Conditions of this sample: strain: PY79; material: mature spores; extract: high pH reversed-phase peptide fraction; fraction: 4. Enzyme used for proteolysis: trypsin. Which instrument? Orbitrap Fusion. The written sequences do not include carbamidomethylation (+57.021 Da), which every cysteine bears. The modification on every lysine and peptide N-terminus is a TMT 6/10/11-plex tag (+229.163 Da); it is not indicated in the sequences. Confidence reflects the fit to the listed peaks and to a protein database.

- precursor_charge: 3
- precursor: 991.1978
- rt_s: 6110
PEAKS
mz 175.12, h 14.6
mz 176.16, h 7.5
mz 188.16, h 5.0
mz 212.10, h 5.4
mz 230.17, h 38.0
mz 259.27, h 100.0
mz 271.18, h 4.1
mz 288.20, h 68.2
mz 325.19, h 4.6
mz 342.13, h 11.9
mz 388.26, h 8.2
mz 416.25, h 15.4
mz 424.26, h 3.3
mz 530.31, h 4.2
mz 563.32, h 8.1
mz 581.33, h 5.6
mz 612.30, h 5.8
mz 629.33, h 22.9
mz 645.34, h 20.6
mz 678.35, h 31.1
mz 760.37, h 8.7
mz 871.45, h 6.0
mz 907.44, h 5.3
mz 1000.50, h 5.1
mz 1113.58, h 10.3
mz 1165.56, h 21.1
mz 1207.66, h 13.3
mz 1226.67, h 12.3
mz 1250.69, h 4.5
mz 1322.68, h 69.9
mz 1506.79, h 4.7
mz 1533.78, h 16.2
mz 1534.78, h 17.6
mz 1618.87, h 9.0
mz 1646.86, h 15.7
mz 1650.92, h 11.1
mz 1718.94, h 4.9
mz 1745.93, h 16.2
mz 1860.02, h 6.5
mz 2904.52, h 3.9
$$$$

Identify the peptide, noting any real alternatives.
WFDGKDDPNLVILEIEPEDIR [near certain, 99%]

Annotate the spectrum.
175.12 -> y1 | 288.20 -> y2 | 629.33 -> y5 | 871.45 -> y7 | 1000.50 -> y8 | 1113.58 -> y9 | 1226.67 -> y10 | 416.25 -> b1 | 563.32 -> b2 | 678.35 -> b3 | 1207.66 -> b6 | 1322.68 -> b7 | 1533.78 -> b9 | 1646.86 -> b10 | 1745.93 -> b11 | 271.18 -> y2-NH3 | 612.30 -> y5-NH3 | 388.26 -> a1 | 1618.87 -> a10 | 212.10 -> PN internal | 325.19 -> PNL internal | 342.13 -> PED internal | 424.26 -> PNLV internal | 530.31 -> DGK internal | 645.34 -> DGKD internal | 230.17 -> whole tag | 1534.78 -> b9 M+1

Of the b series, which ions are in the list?
b1, b2, b3, b6, b7, b9, b10 and b11.

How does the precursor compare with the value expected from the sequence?
The expected m/z is 991.1988, making the error -1.0 ppm.

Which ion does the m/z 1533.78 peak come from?
The peak at m/z 1533.78 comes from b9, that is, the first 9 residues (WFDGKDDPN), charge 1+.